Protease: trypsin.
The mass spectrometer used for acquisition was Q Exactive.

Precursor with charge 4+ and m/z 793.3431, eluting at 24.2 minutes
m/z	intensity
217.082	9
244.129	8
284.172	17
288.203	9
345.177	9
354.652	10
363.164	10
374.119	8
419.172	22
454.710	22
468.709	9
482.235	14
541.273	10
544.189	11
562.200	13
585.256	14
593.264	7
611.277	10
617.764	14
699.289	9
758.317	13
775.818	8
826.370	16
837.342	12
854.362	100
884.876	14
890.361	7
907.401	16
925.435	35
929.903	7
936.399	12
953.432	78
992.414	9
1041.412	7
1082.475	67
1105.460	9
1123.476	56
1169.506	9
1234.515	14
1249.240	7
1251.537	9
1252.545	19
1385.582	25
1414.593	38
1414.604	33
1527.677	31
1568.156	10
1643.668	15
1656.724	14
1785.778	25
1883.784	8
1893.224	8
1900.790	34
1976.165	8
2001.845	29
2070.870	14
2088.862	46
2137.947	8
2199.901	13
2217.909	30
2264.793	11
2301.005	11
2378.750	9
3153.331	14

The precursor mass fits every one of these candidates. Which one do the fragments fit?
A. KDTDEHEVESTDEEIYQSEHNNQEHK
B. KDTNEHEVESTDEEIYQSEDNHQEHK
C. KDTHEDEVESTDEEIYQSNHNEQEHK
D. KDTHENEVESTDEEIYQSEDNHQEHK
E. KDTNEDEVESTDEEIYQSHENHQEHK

D, namely KDTHENEVESTDEEIYQSEDNHQEHK. Matched ions (b and y): 5 for A, 23 for B, 7 for C, 25 for D and 5 for E.

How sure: 99%
Annotation:
m/z 854.362: b7
m/z 953.432: b8
m/z 1082.475: b9
m/z 1123.476: y9
m/z 2088.862: y17
m/z 1414.593: y11
m/z 925.435: a8
m/z 1900.790: y15
m/z 1527.677: y12
m/z 2217.909: y18
m/z 2001.845: y16
m/z 1385.582: b12
m/z 1785.778: y14
m/z 419.172: b7-NH3^2+
m/z 1252.545: b11-H2O
m/z 284.172: y2
m/z 826.370: a7
m/z 907.401: y7
m/z 1643.668: b14
m/z 1234.515: y10-NH3
m/z 482.235: b4
m/z 2070.870: y17-H2O
m/z 1656.724: y13
m/z 884.876: y14-NH3^2+
m/z 585.256: b10^2+
m/z 2199.901: y18-H2O
m/z 837.342: b7-NH3
m/z 936.399: b8-NH3
m/z 354.652: b6-NH3^2+
m/z 541.273: y4
m/z 363.164: b6^2+
m/z 611.277: b5
m/z 1169.506: b10
m/z 345.177: b3
m/z 1105.460: y9-H2O
m/z 992.414: y16-H2O^2+
m/z 217.082: DT internal
m/z 1251.537: y10
m/z 468.709: b8-NH3^2+
m/z 699.289: y11-NH3^2+
m/z 374.119: DEE internal
m/z 244.129: b2
m/z 593.264: b5-H2O